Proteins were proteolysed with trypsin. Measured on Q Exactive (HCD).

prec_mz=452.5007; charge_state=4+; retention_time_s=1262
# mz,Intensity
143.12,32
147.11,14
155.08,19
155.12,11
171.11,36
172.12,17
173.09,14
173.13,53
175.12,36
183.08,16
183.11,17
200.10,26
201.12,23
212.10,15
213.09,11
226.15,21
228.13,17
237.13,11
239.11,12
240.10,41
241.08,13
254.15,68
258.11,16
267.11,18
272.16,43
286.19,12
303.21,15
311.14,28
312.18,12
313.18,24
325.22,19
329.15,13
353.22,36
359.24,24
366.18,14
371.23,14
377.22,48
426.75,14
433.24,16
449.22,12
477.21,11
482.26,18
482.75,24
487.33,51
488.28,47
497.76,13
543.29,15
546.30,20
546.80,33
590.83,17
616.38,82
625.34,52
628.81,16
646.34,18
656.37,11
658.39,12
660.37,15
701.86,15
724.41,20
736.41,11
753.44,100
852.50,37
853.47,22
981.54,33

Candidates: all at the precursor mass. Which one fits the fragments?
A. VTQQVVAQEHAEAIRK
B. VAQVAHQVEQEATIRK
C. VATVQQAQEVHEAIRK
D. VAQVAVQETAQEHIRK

Answer: C
Count the b and y ions that match: 5 for A, 4 for B, 14 for C and 5 for D.

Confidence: secure
Peak assignments: 143.12 -> a(2) | 147.11 -> y(1) | 155.08 -> int AT-H2O | 171.11 -> b(2) | 173.09 -> int AT | 173.13 -> int TV-CO | 183.11 -> int TV-H2O | 200.10 -> int QA | 201.12 -> int TV | 228.13 -> int VQ | 237.13 -> int VH | 239.11 -> int HE-CO | 240.10 -> int QE-H2O | 254.15 -> b(3)-H2O | 258.11 -> int QE | 267.11 -> int HE | 272.16 -> b(3) | 286.19 -> y(2)-NH3 | 303.21 -> y(2) | 311.14 -> int AQE-H2O | 329.15 -> int AQE | 353.22 -> b(4)-H2O | 366.18 -> int EVH | 371.23 -> b(4) | 377.22 -> y(6)++ | 426.75 -> y(7)++ | 482.26 -> b(5)-NH3 | 487.33 -> y(4) | 546.30 -> y(14)+++ | 546.80 -> y(9)-NH3++ | 590.83 -> y(10)++ | 616.38 -> y(5) | 646.34 -> y(11)-NH3++ | 736.41 -> y(6)-NH3 | 753.44 -> y(6) | 852.50 -> y(7) | 981.54 -> y(8)